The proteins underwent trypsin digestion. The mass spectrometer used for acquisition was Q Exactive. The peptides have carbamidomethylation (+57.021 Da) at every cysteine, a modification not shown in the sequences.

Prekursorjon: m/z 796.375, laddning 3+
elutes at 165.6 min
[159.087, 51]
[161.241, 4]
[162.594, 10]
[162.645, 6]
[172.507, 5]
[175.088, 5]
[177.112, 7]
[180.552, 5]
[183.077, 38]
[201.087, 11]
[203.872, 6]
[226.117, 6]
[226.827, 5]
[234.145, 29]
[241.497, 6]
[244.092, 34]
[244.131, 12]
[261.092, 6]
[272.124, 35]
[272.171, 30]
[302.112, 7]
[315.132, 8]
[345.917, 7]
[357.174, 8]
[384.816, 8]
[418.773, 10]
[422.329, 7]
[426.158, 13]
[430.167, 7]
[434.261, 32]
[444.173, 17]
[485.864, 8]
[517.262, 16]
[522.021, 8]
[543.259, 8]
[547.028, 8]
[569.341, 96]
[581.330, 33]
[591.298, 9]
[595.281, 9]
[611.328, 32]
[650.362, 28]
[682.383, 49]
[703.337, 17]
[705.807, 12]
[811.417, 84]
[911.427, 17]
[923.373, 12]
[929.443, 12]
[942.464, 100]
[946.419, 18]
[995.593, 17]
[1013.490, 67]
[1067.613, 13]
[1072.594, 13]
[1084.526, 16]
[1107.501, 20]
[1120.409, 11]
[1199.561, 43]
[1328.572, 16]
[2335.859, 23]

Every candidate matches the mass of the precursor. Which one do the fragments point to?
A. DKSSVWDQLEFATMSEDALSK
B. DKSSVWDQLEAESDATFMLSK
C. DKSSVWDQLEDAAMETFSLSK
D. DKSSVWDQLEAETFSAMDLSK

C
Compare the matched b and y ions: 6 for A, 6 for B, 13 for C and 6 for D.

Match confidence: secure
Peak identities:
| m/z | ion |
|---|---|
| 234.145 | y2 |
| 434.261 | y4 |
| 581.330 | y5 |
| 682.383 | y6 |
| 811.417 | y7 |
| 942.464 | y8 |
| 1013.490 | y9 |
| 1084.526 | y10 |
| 1199.561 | y11 |
| 244.131 | b2 |
| 517.262 | b5 |
| 703.337 | b6 |
| 946.419 | b8 |
| 226.117 | b2-H2O |
| 201.087 | b4-NH3²⁺ |
| 244.092 | internal-DQ |
| 261.092 | internal-ME |
| 302.112 | internal-WD |
| 357.174 | internal-DQL |
| 543.259 | internal-WDQL |